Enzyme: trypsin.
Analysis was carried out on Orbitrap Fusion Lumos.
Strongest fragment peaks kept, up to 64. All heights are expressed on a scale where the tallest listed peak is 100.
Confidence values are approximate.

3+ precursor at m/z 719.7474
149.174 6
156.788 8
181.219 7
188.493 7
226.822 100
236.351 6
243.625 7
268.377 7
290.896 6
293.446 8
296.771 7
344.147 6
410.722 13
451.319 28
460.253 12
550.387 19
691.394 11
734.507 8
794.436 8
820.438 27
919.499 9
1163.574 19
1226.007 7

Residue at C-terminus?
Lysine (K)

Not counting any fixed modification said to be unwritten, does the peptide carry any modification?
Yes, this peptide carries a TMTpro tag on the N-terminus and a TMTpro tag on K14.

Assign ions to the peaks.
344.147  int EVD
451.319  y1
550.387  y2
691.394  b4
734.507  y4
820.438  b5
919.499  b6
1163.574  b8

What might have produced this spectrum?
[TMTpro]-LSDAEVDELFALVK[TMTpro]
Chance of being right: 99%